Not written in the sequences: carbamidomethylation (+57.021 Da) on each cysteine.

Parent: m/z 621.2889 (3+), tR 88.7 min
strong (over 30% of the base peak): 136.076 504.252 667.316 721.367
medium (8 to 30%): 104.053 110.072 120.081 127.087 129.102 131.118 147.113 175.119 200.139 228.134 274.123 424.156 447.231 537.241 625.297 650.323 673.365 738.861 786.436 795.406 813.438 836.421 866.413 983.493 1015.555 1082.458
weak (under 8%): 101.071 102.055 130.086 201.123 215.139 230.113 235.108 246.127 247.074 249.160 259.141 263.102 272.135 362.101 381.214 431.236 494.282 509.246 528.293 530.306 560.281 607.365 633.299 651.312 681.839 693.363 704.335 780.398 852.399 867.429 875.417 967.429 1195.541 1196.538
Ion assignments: 104.053 is immonium M, 110.072 is immonium H, 136.076 is immonium Y, 175.119 is y1+, 247.074 is int(MD), 272.135 is y2-NH3+, 362.101 is int(MDD), 424.156 is b4+, 447.231 is y4+, 504.252 is y5+, 509.246 is a5+, 537.241 is b5+, 633.299 is b6-NH3+, 650.323 is b6+, 667.316 is y6+, 693.363 is a7+, 704.335 is b7-NH3+, 721.367 is b7+, 780.398 is y7+, 852.399 is b8+, 967.429 is b9+, 1082.458 is b10+, 1195.541 is b11+, 1196.538 is b11+ iso1
Peptide matches:
1. NGDHILAMDDLYGGTNR [0.99]
Mods: none | Molecular formula: C77H120N24O28S | Monoisotopic mass: 1860.8425 Da | Error: +1.3 ppm | Share of listed intensity explained: 57% | Cleavages seen: 11 of 16 | Source protein: cystathionine gamma-lyase (DPMN_174791, A0A9D4E7T7) | Neutral mass: 1860.845 Da | Stretches of unproven order: N1-H4, G14-N16

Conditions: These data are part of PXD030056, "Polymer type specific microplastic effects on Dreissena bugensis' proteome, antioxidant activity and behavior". Biological source: Dreissena rostriformis bugensis. Recorded for this sample: material: digestive gland. The proteins had been digested by trypsin. The spectra were recorded on Q Exactive HF-X.